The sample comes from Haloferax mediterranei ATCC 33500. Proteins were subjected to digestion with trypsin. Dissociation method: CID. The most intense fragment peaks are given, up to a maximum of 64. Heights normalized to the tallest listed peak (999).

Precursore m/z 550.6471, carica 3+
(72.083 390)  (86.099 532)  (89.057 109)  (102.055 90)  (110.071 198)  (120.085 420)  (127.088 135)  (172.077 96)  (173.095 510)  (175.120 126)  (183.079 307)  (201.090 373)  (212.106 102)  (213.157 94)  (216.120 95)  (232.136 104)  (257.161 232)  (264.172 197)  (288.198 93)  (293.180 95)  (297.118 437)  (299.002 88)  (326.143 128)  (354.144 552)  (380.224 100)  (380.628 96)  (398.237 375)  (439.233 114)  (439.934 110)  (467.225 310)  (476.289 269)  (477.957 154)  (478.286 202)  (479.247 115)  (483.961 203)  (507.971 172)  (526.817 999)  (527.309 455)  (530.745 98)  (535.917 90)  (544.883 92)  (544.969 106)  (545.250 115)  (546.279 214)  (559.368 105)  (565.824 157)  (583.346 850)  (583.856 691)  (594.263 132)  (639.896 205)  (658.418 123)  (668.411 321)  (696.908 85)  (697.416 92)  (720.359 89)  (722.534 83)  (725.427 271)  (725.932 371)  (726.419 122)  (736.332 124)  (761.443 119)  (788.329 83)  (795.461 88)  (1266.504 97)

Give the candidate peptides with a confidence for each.
EAGGGLLTGVHVTGLLR
Est. probability: 0.99

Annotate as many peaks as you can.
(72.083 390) [imm. V]  (86.099 532) [imm. L/I]  (89.057 109) [unknown]  (102.055 90) [a1]  (110.071 198) [imm. H]  (120.085 420) [unknown]  (127.088 135) [unknown]  (172.077 96) [unknown]  (173.095 510) [a2]  (175.120 126) [y1]  (183.079 307) [b2-H2O]  (201.090 373) [b2]  (212.106 102) [unknown]  (213.157 94) [unknown]  (216.120 95) [unknown]  (232.136 104) [unknown]  (257.161 232) [unknown]  (264.172 197) [unknown]  (288.198 93) [y2]  (293.180 95) [unknown]  (297.118 437) [b4-H2O]  (299.002 88) [unknown]  (326.143 128) [unknown]  (354.144 552) [b5-H2O]  (380.224 100) [unknown]  (380.628 96) [unknown]  (398.237 375) [unknown]  (439.233 114) [unknown]  (439.934 110) [unknown]  (467.225 310) [b6-H2O]  (476.289 269) [y9²⁺]  (477.957 154) [unknown]  (478.286 202) [unknown]  (479.247 115) [unknown]  (483.961 203) [unknown]  (507.971 172) [unknown]  (526.817 999) [y10²⁺]  (527.309 455) [unknown]  (530.745 98) [unknown]  (535.917 90) [unknown]  (544.883 92) [unknown]  (544.969 106) [prec-NH3³⁺]  (545.250 115) [unknown]  (546.279 214) [unknown]  (559.368 105) [unknown]  (565.824 157) [unknown]  (583.346 850) [y11²⁺]  (583.856 691) [unknown]  (594.263 132) [unknown]  (639.896 205) [y12²⁺]  (658.418 123) [y6]  (668.411 321) [y13²⁺]  (696.908 85) [y14²⁺]  (697.416 92) [y14²⁺ iso1]  (720.359 89) [unknown]  (722.534 83) [unknown]  (725.427 271) [y15²⁺]  (725.932 371) [y15²⁺ iso1]  (726.419 122) [unknown]  (736.332 124) [unknown]  (761.443 119) [unknown]  (788.329 83) [unknown]  (795.461 88) [unknown]  (1266.504 97) [unknown]